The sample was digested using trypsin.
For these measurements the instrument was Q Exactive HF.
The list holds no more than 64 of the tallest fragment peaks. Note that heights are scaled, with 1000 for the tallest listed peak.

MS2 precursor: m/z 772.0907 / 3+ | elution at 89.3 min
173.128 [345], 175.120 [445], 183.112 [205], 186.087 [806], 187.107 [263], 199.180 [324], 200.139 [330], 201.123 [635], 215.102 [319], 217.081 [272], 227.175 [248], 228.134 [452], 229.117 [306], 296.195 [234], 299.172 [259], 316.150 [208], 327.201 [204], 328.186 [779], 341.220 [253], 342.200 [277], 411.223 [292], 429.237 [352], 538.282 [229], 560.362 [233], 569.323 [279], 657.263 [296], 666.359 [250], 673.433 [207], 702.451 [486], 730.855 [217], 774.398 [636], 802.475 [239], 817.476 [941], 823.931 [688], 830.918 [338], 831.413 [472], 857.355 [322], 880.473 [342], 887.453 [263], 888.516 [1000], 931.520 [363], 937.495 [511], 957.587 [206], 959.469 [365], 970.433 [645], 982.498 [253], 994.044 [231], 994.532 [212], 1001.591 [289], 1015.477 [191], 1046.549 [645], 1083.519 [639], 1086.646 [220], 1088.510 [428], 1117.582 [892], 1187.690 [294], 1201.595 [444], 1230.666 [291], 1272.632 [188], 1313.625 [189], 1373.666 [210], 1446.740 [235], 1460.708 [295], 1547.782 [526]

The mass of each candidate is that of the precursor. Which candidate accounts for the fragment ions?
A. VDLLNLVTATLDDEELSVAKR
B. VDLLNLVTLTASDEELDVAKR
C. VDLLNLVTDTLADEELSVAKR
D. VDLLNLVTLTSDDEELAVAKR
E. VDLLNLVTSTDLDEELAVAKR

Select C (VDLLNLVTDTLADEELSVAKR). The number of matched b and y ions is 15 for A, 10 for B, 17 for C, 10 for D and 10 for E.

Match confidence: almost certain, 99%
Fragment assignments: 175.120 y1 | 187.107 a2 | 215.102 b2 | 316.150 int(VTD) | 327.201 int(NLV) | 328.186 b3 | 341.220 int(LLN) | 342.200 int(DLL) | 538.282 b5-NH3 | 666.359 y12(2+) | 673.433 y6 | 774.398 y14(2+) | 802.475 y7 | 823.931 y15(2+) | 880.473 y16(2+) | 931.520 y8 | 937.495 y17(2+) | 994.044 y18(2+) | 1046.549 y9 | 1117.582 y10 | 1230.666 y11 | 1446.740 y13 | 1547.782 y14
Another precursor seems to contribute: LSLDLLSLSTALEQFDSHGLR, 3+, precursor 772.42. Ions: 201.123 b2 | 831.413 y7 | 959.469 y8 | 1088.510 y9 | 1201.595 y10 | 1272.632 y11 | 1460.708 y13